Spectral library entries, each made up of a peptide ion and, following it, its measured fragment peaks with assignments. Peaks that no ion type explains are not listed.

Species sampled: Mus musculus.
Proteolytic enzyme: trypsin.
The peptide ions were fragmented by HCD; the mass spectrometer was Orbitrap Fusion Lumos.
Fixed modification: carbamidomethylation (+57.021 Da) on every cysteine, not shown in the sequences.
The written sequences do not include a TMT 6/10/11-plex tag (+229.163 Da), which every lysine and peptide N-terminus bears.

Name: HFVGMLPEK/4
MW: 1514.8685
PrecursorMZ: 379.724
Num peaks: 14
120.081 22 imm F
230.170 100 cleaved tag
257.652 15 b2 2+
335.697 85 b4 2+
367.229 95 b1
376.275 84 y1
487.307 57 y2-H2O
505.317 51 y2
514.297 47 b2
602.370 11 y3
613.365 13 b3
670.387 77 b4
773.430 13 a5
801.426 17 b5
Estimated probability: 0.99

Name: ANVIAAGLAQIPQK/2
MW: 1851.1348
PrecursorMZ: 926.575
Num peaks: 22
171.113 8 internal GL
200.102 10 internal AQ
230.170 100 cleaved tag
242.149 7 internal QI
273.212 13 a1
301.207 17 b1
313.187 9 internal LAQ
376.275 36 y1
387.255 12 a2
415.250 60 b2
486.323 48 a3
514.318 49 b3
599.407 9 a4
601.386 74 y3
627.402 34 b4
698.439 29 b5
714.471 11 y4
769.477 15 b6
826.498 31 b7
939.581 12 b8
1010.623 11 b9
1138.675 8 b10
Estimated probability: 0.99

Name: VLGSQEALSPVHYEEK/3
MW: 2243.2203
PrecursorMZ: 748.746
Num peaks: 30
110.071 17 imm H
230.170 68 cleaved tag
273.134 16 internal HY-CO
301.129 16 internal HY
301.244 17 a1
329.238 31 b1
334.187 8 internal PVH
376.275 35 y1
442.322 19 b2
467.745 27 y5 2+
499.344 20 b3
505.318 35 y2
565.806 9 y7 2+
586.375 24 b4
616.349 10 y3-H2O
634.360 68 y3
714.434 44 b5
797.423 100 y4
815.482 15 a6
843.476 69 b6
886.518 8 a7
914.513 78 b7
934.482 39 y5
1027.597 27 b8
1033.556 7 y6
1096.617 18 b9-H2O
1114.629 31 b9
1130.603 20 y7
1217.634 7 y8
1218.640 8 y8 isotope
Estimated probability: 0.99

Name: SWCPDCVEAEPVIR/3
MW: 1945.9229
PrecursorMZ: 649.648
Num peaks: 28
133.043 8 imm C(cam)
169.133 8 internal PV-CO
175.119 21 y1
185.092 6 internal PD-CO
197.128 13 internal PV
201.087 6 internal EA
213.087 28 internal PD
230.170 20 cleaved tag
271.176 13 y2-NH3
288.202 9 y2
317.202 21 b1
373.117 18 internal CPD
467.297 20 y4-NH3
475.286 9 a2
484.324 74 y4
503.281 29 b2
613.366 13 y5
635.316 38 a3
663.311 100 b3
684.403 45 y6
795.436 11 y7-H2O
813.445 66 y7
875.390 39 b5
912.513 19 y8
1007.426 11 a6
1035.422 12 b6
1072.544 9 y9
1073.546 9 y9 isotope
Estimated probability: 0.99